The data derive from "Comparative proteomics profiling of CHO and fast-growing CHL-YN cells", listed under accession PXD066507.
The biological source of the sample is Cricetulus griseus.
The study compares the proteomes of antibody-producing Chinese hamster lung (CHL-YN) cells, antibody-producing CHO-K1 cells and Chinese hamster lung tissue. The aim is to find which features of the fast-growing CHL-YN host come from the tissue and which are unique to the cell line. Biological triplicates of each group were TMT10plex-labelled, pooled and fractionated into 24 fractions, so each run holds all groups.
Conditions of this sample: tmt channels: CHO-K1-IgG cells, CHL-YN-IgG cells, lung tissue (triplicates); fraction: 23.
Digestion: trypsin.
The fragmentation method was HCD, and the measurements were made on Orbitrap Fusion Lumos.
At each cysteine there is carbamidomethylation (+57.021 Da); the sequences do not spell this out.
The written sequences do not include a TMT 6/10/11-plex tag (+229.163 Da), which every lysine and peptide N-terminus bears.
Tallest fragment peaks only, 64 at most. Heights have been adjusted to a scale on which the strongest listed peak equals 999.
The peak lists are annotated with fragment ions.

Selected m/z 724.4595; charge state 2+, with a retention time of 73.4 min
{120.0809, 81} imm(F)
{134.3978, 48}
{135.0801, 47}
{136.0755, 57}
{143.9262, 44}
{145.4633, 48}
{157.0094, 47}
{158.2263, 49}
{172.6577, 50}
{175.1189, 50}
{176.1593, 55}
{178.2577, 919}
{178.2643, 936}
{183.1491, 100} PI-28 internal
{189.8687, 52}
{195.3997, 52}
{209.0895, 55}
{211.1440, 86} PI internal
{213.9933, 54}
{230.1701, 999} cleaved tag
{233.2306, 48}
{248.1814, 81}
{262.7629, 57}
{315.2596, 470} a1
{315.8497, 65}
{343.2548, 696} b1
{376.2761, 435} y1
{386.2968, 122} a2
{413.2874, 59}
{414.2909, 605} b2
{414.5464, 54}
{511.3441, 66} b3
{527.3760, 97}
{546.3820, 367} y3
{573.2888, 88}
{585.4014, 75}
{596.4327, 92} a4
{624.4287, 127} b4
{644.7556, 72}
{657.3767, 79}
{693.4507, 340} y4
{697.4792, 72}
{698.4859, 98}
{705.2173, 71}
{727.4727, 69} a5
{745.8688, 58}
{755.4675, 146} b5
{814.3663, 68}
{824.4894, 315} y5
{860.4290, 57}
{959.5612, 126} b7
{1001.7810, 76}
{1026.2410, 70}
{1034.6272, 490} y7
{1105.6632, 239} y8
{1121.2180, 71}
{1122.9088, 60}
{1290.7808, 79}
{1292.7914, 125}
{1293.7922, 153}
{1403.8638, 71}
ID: LAPIMFGIK
Match confidence: very strong, 99%
Mods: only the fixed ones
Calculated mass: 1446.9038 Da
Matched intensity: 57%
Backbone bonds with an ion: 8 of 8
Precursor neutral mass: 1446.904 Da